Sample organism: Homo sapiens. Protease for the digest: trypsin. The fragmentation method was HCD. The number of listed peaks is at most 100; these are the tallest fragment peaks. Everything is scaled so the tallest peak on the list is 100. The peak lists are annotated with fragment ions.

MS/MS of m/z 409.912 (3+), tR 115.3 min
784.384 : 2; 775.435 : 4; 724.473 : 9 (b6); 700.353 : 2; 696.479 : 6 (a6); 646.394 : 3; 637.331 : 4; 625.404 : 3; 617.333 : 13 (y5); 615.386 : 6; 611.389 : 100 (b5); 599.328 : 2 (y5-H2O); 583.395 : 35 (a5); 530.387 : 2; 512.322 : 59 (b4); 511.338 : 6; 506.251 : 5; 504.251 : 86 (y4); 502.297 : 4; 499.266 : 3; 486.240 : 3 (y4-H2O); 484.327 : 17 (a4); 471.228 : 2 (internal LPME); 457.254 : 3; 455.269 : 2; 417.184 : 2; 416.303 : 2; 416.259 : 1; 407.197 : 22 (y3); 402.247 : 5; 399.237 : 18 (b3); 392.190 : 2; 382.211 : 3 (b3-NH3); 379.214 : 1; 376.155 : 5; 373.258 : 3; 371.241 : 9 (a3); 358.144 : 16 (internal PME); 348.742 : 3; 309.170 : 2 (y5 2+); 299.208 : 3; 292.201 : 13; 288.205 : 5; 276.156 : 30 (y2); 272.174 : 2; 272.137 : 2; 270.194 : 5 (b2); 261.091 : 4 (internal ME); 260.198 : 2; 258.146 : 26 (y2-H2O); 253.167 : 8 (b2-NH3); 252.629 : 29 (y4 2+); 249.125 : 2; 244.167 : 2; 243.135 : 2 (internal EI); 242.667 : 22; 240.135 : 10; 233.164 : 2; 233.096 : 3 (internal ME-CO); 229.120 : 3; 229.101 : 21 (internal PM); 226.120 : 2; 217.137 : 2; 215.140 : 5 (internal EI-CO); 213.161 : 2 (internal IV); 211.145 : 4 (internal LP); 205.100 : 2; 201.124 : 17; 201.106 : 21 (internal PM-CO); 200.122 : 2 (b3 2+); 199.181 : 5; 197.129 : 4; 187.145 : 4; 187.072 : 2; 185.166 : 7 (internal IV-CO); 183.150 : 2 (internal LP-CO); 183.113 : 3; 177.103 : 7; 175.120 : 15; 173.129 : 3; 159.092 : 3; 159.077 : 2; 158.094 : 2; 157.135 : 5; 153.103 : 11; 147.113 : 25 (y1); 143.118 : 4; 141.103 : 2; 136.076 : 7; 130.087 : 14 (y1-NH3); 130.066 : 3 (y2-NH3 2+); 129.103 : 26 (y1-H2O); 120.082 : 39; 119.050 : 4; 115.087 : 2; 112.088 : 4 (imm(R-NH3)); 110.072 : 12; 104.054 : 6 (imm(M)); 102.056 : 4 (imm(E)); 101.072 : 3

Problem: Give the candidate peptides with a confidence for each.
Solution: LREIVLPMEK (very strong)